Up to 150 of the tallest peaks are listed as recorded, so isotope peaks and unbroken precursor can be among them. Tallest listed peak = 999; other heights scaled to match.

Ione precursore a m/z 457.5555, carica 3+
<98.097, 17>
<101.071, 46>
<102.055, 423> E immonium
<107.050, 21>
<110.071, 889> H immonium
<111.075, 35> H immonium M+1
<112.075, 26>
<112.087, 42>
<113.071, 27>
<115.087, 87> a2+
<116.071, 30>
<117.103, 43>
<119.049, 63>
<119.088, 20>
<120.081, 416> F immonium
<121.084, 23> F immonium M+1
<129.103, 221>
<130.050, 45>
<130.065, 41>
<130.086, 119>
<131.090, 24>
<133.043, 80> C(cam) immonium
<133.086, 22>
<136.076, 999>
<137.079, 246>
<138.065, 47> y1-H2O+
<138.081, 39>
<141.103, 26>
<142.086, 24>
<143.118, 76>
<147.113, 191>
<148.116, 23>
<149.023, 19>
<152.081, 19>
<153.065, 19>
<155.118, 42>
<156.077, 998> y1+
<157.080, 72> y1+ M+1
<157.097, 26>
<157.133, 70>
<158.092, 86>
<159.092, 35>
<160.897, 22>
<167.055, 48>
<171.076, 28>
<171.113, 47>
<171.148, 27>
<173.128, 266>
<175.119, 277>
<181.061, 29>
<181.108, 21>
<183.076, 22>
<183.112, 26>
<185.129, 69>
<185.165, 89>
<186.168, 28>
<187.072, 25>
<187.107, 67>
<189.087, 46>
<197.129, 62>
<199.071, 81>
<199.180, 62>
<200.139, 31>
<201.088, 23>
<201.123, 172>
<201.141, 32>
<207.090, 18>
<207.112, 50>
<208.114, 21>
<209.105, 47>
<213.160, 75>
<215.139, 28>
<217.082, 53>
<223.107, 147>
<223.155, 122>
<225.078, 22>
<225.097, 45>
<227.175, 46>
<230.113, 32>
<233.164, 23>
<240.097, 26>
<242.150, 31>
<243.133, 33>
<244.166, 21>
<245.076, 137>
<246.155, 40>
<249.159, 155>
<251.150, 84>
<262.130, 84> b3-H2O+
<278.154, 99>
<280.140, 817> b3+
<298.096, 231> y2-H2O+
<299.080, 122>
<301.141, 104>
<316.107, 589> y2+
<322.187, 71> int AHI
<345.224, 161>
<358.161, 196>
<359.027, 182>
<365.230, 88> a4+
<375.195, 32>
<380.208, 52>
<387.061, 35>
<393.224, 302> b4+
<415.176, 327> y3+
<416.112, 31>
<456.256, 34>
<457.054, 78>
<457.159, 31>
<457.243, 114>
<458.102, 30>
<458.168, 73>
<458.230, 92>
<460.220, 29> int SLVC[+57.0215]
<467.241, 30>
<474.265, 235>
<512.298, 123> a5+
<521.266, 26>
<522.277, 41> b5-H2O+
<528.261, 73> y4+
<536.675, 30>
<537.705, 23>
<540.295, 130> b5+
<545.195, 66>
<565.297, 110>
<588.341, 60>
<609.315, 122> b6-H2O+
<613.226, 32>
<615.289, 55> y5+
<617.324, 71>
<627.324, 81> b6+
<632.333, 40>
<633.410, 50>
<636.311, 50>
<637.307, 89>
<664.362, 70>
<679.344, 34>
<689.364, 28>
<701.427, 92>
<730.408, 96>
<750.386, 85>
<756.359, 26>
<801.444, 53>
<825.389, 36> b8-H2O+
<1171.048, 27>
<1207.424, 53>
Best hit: AAHIFSESLVC[+57.0215]H, 99%
Modified residues: carbamidomethylation on C11; Theoretical neutral mass: 1369.6449 Da; Precursor error: -0.1 ppm; Cleavages seen: 9 of 11; Source protein: Unconventional myosin-Ib (Myo1b, Q05096); Termini: one end was not made by the enzyme; Residues the ladder does not order: A1-H3

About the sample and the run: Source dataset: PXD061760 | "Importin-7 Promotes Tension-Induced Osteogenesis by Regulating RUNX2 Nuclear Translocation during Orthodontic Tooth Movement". Sample species: Rattus norvegicus. Sample details: material: bone marrow mesenchymal stem cells (lysate); pull-down: IgG control; extract: immunoprecipitate. Digestion: trypsin. MS used: Q Exactive. Fragment m/z values are singly charged equivalents where a charge could be assigned, and as recorded otherwise.